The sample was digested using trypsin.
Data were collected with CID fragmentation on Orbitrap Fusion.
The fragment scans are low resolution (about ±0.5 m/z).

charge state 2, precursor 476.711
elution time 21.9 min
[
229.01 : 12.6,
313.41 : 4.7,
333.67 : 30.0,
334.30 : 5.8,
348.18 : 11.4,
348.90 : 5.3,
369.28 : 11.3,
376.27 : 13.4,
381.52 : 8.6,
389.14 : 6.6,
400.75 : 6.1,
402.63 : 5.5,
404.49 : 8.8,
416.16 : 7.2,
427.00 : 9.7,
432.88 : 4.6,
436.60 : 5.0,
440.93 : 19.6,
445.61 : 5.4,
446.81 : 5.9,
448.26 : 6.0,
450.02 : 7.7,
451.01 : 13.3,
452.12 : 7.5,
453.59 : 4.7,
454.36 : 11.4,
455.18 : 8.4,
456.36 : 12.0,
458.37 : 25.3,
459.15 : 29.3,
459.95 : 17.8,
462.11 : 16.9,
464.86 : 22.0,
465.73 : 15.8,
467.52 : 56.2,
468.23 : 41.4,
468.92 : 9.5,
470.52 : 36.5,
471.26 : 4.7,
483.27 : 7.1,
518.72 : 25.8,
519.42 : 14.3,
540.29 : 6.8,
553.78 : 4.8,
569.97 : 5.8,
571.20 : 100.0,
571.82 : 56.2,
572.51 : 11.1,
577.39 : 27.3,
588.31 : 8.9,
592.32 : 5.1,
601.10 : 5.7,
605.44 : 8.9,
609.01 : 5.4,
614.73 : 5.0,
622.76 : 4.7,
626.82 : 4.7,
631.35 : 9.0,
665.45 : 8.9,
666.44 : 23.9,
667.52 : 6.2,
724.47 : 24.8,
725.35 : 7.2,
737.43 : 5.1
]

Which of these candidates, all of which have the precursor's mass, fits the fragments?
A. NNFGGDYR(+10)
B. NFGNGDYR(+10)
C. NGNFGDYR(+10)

Candidate A. Matching the b and y ions to the spectrum gives 7 for A, 3 for B and 5 for C.

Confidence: 0.90
Peak assignments:
ion	m/z
b2	229.01
y2 or a3	348.18
b3	376.27
b4-NH3	416.16
precursor-H2O++	467.52
y5	577.39
b6-NH3	588.31
b6	605.44
y6	724.47
y6 iso1	725.35